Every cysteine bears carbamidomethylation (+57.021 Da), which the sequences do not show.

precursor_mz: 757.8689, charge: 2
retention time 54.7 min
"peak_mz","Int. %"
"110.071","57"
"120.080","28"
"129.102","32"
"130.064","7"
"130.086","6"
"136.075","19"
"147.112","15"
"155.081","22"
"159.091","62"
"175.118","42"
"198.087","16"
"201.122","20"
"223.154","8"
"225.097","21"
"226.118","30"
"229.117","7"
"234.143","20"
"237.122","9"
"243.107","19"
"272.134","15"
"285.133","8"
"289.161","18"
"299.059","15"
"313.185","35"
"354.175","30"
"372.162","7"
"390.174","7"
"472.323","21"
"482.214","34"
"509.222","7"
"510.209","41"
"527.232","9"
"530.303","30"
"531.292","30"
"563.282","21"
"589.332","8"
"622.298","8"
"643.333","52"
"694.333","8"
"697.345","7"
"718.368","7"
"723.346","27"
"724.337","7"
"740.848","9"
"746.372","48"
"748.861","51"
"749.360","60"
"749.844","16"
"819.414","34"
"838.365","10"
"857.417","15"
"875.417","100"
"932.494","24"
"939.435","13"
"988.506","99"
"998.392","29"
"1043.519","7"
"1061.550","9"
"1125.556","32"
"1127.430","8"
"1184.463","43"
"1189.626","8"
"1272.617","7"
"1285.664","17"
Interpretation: QNFHIESEAGINR
Match probability: 99%
PTMs: none | Formula: C64H99N21O22 | Precursor error: -2.7 ppm | Explained intensity: 47% | Order not shown by the fragments: Q1-N2, S7-E8, A9-I11
What each peak is: 875.417 is y8+, 988.506 is y9+, 749.360 is p-NH3++, 110.071 is imm. H, 748.861 is p-H2O++, 746.372 is y7+, 175.118 is y1+, 510.209 is b4-NH3+, 1125.556 is y10+, 530.303 is y5+, 120.080 is imm. F, 563.282 is y10++, 225.097 is b2-H2O+, 243.107 is b2+, 289.161 is y2+, 272.134 is y2-NH3+, 527.232 is b4+, 285.133 is internal FH, 509.222 is b4-H2O+, 372.162 is b3-H2O+, 1272.617 is y11+, 390.174 is b3+

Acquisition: Species sampled: Mytilus edulis. Recorded for this sample: material: digestive gland mitochondria; extract: phosphoprotein enrichment; treatment: normoxic control. enzyme=trypsin. Instrument: Q Exactive.